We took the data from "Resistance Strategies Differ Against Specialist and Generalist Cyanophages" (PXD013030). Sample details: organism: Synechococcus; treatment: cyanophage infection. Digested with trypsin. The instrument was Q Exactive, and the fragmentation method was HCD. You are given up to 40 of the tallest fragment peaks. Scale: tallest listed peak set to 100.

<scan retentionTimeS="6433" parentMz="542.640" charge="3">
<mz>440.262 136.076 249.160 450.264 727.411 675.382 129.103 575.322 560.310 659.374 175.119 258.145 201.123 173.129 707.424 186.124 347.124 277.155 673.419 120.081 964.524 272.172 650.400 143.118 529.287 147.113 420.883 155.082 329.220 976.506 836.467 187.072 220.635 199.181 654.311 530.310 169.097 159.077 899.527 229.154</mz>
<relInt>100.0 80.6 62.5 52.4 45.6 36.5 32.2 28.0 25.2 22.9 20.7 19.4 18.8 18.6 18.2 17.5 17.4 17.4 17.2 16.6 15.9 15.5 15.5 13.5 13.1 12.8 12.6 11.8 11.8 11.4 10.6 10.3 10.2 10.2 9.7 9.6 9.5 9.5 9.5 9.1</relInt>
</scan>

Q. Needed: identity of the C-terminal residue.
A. It is arginine (R).

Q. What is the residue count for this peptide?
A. It has 14 residues.

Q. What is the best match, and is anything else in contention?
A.
  YLTVK[Carbamidomethyl]QEGPLPAPR (fairly confident)

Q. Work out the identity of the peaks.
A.
m/z 175.119: y1
m/z 272.172: y2
m/z 440.262: y4
m/z 220.635: y4++
m/z 650.400: y6
m/z 707.424: y7
m/z 836.467: y8
m/z 964.524: y9
m/z 575.322: y10++
m/z 675.382: y12++
m/z 277.155: b2
m/z 976.506: b8
m/z 249.160: a2
m/z 155.082: GP internal
m/z 159.077: EG-CO internal
m/z 169.097: PA internal
m/z 173.129: TV-CO internal
m/z 187.072: EG internal
m/z 201.123: TV internal
m/z 136.076: Imm-Y

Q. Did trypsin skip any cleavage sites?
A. No missed cleavages.

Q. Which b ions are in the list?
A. b2 and b8.

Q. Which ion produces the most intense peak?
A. Identity of m/z 440.262: y4 - the last 4 residues (PAPR), charge 1+.

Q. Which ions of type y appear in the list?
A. y1, y2, y4, y6, y7, y8, y9, y10 and y12.